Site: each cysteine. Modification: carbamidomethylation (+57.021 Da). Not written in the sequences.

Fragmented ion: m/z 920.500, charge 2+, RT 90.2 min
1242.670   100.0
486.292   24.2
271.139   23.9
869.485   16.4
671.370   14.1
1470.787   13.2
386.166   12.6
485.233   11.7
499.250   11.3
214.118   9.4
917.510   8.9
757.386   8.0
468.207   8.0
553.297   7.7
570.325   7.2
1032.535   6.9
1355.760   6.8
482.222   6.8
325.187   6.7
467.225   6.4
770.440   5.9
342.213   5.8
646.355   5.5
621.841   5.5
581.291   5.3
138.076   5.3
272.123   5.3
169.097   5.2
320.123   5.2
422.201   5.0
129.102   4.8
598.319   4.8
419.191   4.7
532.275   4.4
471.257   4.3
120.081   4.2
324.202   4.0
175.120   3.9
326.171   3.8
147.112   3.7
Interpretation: VNGVDIPLDFVGQPLEK (confidence 99%)
Chemical formula: C84H134N20O26; Monoisotopic mass: 1838.9778 Da; Backbone bonds with an ion: 11 of 16; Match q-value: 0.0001; Source protein: NAD(P)-binding domain-containing protein (AXG93_3242s1160, A0A176WHX4); Residues: 242-258; Organism: Marchantia polymorpha; Order taken from the database: V1-N2, P7-L8, G12-Q13, P14-E16
Peak annotations: imm F at 120.081, y1-H2O at 129.102, y1 at 147.112, b2 at 214.118, b3 at 271.139, internal-GVD at 272.123, internal-DIP at 326.171, internal-NGVD at 386.166, internal-DFVG at 419.191, b5-H2O at 467.225, b5-NH3 at 468.207, b5 at 485.233, y4 at 486.292, a6 at 570.325, b6-NH3 at 581.291, b6 at 598.319, y11^2 at 621.841, y6 at 671.370, y7 at 770.440, y8 at 917.510, y9 at 1032.535, y11 at 1242.670, y12 at 1355.760, y13 at 1470.787

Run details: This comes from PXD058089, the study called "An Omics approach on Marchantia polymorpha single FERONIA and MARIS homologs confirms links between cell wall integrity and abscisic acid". Sample from Marchantia polymorpha. The study compares Marchantia polymorpha knock-down mutants of the FERONIA homolog (Mpfer-1) and the MARIS homolog (Mpmri-1) with wild-type Tak-1 and Tak-2 by transcriptomics and proteomics. It asks how these cell wall integrity components regulate defense and abscisic acid responses. The sample: run type: fraction series; material: thallus with rhizoids; pooled conditions: Tak-1, Tak-2, Mpfer-1, Mpmri-1; extract: strong cation exchange fractionation; fraction: SCX fraction 6. For digestion, trypsin was used. Mass spectrometer Q Exactive Plus, fragmentation HCD.